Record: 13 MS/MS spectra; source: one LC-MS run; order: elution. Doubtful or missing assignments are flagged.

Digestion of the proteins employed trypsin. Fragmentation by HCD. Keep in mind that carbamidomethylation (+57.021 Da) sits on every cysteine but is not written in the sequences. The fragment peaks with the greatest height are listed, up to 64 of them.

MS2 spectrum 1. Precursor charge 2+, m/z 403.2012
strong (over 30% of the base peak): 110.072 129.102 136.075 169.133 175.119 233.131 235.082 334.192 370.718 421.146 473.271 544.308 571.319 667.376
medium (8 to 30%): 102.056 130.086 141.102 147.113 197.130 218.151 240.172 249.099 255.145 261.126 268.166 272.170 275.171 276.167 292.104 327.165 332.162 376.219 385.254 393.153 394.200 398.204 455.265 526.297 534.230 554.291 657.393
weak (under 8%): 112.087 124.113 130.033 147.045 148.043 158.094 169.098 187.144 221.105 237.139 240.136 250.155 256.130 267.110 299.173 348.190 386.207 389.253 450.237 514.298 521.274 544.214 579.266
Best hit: HN(-nh3)GELPR (70%); else anything else (30%)
Peak assignments:
mz,ion
175.12,y1
272.17,y2
385.25,y3
514.30,y4
571.32,y5
235.08,b2
292.10,b3
421.15,b4
534.23,b5
158.09,y1-NH3
255.15,y2-NH3
554.29,y5-NH3
393.15,a4
102.06,immonium E
110.07,immonium H
112.09,immonium R-NH3

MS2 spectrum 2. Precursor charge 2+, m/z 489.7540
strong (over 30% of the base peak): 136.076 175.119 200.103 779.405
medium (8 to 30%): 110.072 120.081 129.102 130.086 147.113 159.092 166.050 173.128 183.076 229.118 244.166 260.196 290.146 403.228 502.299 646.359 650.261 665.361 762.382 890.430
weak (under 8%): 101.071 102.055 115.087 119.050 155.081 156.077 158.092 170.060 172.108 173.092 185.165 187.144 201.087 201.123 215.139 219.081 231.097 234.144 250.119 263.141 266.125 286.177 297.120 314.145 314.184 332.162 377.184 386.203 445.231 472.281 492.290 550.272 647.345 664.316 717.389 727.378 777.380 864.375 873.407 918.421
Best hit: AQNYVIDR (99%)
Modified residues: none
Formula: C42H67N13O14
Theoretical neutral mass: 977.4930 Da
Mass error: +0.4 ppm
Intensity explained: 56%
Peak assignments:
mz,ion
175.12,y1
290.15,y2
403.23,y3
502.30,y4
665.36,y5
779.41,y6
200.10,b2
314.15,b3
158.09,y1-NH3
386.20,y3-NH3
647.35,y5-H2O
762.38,y6-NH3
890.43,y7-NH3
445.23,y7-H2O^2+
183.08,b2-NH3
297.12,b3-NH3
172.11,a2
201.12,internal ID-CO
229.12,internal ID
263.14,internal YV
377.18,internal NYV
101.07,immonium Q
136.08,immonium Y

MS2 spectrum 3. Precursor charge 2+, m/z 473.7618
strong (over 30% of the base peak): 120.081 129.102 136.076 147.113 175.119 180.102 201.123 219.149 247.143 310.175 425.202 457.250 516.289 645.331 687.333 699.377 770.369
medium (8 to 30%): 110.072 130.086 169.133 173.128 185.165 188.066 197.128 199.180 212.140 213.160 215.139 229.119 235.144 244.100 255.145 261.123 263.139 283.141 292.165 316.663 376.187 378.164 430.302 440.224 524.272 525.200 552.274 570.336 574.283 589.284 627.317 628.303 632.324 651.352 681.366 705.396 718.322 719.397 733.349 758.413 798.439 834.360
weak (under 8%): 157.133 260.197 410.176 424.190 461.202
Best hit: FVEIPANR isolated at M+1 (99%)
Modified residues: none
Formula: C43H68N12O12
Theoretical neutral mass: 944.5080 Da
Intensity explained: 30%
Peak assignments:
mz,ion
175.12,y1
457.25,y4
570.34,y5
699.38,y6
798.44,y7
247.14,b2
376.19,b3
440.22,y4-NH3
681.37,y6-H2O
219.15,a2
283.14,internal PAN
120.08,immonium F

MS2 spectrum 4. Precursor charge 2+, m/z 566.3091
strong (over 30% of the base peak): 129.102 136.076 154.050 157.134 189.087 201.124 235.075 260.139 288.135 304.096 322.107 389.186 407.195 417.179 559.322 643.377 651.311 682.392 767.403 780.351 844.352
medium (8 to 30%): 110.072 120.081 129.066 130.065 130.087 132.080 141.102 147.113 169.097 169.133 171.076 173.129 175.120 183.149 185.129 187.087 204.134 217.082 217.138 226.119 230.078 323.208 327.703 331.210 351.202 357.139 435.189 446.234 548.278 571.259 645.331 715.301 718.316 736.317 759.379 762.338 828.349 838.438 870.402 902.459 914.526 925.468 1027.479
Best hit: SEGTIPQLTGK isolated at M+1 (70%); else anything else (30%)
Peak assignments:
mz,ion
147.11,y1
204.13,y2
643.38,y6
914.53,y9
217.08,b2
129.10,y1-H2O
130.09,y1-NH3
357.14,b4-H2O
189.09,a2

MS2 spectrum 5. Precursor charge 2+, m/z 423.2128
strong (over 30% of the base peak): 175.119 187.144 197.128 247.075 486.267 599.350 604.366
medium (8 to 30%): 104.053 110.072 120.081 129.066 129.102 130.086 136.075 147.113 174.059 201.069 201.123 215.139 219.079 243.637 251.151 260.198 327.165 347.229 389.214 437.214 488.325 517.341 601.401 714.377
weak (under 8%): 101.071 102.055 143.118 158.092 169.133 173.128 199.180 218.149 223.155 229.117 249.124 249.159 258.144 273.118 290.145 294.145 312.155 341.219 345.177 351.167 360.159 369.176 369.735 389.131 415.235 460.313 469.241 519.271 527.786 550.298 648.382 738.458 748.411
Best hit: MDLPVDR (99%)
Modified residues: none
Formula: C35H60N10O12S
Theoretical neutral mass: 844.4113 Da
Mass error: -0.3 ppm
Intensity explained: 41%
Peak assignments:
mz,ion
175.12,y1
290.15,y2
389.21,y3
486.27,y4
243.64,y4^2+
599.35,y5
714.38,y6
247.08,b2
360.16,b3
158.09,y1-NH3
273.12,y2-NH3
469.24,y4-NH3
219.08,a2
312.16,internal PVD
104.05,immonium M

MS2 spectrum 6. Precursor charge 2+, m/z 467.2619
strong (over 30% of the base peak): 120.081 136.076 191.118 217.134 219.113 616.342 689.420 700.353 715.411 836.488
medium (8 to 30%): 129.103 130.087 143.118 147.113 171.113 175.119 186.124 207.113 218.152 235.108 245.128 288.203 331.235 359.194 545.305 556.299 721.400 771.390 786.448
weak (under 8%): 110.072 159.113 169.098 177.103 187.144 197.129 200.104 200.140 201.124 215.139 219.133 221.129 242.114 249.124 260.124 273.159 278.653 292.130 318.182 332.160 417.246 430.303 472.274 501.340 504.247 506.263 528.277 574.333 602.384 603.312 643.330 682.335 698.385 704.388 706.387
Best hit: FAVAQELR (99%)
Modified residues: none
Formula: C42H68N12O12
Theoretical neutral mass: 932.5080 Da
Mass error: +1.4 ppm
Intensity explained: 43%
Peak assignments:
mz,ion
175.12,y1
288.20,y2
417.25,y3
545.31,y4
273.16,y4^2+
616.34,y5
715.41,y6
786.45,y7
219.11,b2
318.18,b3
528.28,y4-NH3
698.39,y6-NH3
191.12,a2
143.12,internal AV-CO
171.11,internal AV
200.10,internal AQ
120.08,immonium F

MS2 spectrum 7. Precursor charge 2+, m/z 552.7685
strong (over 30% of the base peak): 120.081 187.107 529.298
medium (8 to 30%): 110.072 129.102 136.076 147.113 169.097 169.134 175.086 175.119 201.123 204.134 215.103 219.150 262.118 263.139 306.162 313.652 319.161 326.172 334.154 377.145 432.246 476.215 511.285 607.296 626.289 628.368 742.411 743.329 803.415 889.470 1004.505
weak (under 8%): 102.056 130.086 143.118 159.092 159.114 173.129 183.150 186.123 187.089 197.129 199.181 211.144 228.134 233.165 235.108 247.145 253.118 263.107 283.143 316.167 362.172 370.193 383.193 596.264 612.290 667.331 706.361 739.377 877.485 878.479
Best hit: VFNGGHMVPF (55%); else LMNEANLGDK (10%); else anything else (35%)
Peak assignments, taking the likeliest candidate:
mz,ion
263.14,y2
247.15,b2
612.29,b6
743.33,b7
219.15,a2
110.07,immonium H
120.08,immonium F

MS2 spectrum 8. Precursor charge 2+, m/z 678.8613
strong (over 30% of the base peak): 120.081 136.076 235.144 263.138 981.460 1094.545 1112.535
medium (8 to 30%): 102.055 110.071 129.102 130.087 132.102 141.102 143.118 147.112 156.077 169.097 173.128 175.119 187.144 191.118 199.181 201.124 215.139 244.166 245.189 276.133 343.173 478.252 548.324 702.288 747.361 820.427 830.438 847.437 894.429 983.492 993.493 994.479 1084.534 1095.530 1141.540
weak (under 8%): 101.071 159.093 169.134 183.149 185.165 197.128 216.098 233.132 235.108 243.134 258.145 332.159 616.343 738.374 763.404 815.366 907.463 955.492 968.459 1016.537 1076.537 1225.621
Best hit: SPILHNTGYEIL (98%)
Modified residues: none
Formula: C62H97N15O19
Theoretical neutral mass: 1355.7085 Da
Mass error: -0.3 ppm
Intensity explained: 38%
Peak assignments:
mz,ion
132.10,y1
245.19,y2
548.32,b5
763.40,b7
820.43,b8
983.49,b9
1112.54,b10
1225.62,b11
1094.55,b10-H2O
1095.53,b10-NH3
1084.53,a10
102.06,immonium E
110.07,immonium H
136.08,immonium Y

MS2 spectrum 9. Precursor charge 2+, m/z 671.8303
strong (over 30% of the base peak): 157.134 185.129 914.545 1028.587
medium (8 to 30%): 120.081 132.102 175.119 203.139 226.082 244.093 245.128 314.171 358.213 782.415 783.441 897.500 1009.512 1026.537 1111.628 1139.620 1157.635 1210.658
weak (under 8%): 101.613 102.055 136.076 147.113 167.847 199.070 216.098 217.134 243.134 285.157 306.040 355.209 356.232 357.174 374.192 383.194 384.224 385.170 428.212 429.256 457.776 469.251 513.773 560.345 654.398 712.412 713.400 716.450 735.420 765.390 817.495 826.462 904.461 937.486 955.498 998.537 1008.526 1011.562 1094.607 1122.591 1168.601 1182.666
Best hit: GAFYDVVSDIEK (30%); else anything else (70%)
Peak assignments:
mz,ion
147.11,y1
904.46,y8
102.06,immonium E
120.08,immonium F
136.08,immonium Y

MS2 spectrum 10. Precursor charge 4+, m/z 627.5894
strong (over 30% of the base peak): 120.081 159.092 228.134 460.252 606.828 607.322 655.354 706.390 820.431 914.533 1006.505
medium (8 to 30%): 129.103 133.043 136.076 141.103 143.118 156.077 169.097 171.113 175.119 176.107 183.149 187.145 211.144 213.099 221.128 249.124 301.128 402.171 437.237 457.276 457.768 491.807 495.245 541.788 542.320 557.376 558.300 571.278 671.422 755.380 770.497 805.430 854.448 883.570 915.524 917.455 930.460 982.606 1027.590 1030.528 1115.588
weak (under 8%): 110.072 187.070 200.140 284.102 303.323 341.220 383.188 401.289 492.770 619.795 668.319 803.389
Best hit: VKPEGVFCIPAPPPNVTGALHIGH (90%)
Modified residues: only the fixed ones
Formula: C115H179N31O30S
Theoretical neutral mass: 2506.3155 Da
Mass error: +5.2 ppm
Intensity explained: 30%
Peak assignments:
mz,ion
156.08,y1
213.10,y2
805.43,y8
1115.59,y11
558.30,y11^2+
606.83,y12^2+
655.35,y13^2+
437.24,y13^3+
917.46,b8
1030.53,b9
211.14,b2-NH3
460.25,internal PAPPP
110.07,immonium H
120.08,immonium F
133.04,immonium C(cam)

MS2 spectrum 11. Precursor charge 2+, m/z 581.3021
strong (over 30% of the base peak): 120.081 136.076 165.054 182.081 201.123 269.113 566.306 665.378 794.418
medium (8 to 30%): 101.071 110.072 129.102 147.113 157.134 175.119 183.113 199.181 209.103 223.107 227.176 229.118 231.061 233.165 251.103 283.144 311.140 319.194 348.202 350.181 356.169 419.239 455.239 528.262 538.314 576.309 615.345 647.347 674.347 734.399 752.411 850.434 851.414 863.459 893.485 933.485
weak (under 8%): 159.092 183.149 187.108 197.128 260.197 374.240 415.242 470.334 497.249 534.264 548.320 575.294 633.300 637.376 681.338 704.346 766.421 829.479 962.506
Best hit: LDPIHAFVSY (99%)
Modified residues: none
Formula: C56H80N12O15
Theoretical neutral mass: 1160.5866 Da
Mass error: +2.6 ppm
Intensity explained: 61%
Peak assignments:
mz,ion
182.08,y1
269.11,y2
933.49,y8
229.12,b2
576.31,b5
647.35,b6
794.42,b7
893.49,b8
251.10,y2-H2O
962.51,b9-H2O
201.12,a2
548.32,a5
766.42,a7
187.11,internal VS
209.10,internal HA
348.20,internal PIH
356.17,internal HAF
419.24,internal PIHA
455.24,internal HAFV
566.31,internal PIHAF
665.38,internal PIHAFV
110.07,immonium H
120.08,immonium F
136.08,immonium Y

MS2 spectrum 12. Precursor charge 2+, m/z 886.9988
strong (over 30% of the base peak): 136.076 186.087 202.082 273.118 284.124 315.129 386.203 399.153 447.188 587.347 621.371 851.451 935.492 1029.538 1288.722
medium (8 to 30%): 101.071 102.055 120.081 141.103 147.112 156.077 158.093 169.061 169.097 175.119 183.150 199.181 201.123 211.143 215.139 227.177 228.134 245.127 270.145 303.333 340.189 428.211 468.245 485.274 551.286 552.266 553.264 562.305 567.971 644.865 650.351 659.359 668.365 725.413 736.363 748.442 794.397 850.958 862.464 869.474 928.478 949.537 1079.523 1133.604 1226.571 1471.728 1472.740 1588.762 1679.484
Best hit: NSALVPLEQTVPALLAH (80%); else anything else (20%)
Peak assignments:
mz,ion
156.08,y1
621.37,y6
949.54,y9
1288.72,y12
644.87,y12^2+
202.08,b2
273.12,b3
386.20,b4
485.27,b5
468.25,b5-NH3
935.49,b9-NH3
245.13,a3
340.19,internal PLE
101.07,immonium Q
102.06,immonium E

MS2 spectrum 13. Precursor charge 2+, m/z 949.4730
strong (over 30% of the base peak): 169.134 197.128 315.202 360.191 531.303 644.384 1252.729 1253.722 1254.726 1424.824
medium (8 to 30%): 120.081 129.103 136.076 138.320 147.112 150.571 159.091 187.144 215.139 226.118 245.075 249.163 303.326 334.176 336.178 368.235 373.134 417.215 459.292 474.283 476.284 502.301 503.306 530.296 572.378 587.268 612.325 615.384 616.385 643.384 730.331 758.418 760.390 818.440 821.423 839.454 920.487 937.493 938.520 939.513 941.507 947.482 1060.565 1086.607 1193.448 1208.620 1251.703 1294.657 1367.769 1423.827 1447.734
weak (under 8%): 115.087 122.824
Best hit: SSFGPQSFIEMDLQLAK (90%)
Modified residues: none
Formula: C85H132N20O27S
Theoretical neutral mass: 1896.9292 Da
Mass error: +1.2 ppm
Intensity explained: 13%
Peak assignments:
mz,ion
147.11,y1
459.29,y4
572.38,y5
818.44,y7
947.48,y8
1060.57,y9
1294.66,y11
760.39,y13^2+
129.10,y1-H2O
120.08,immonium F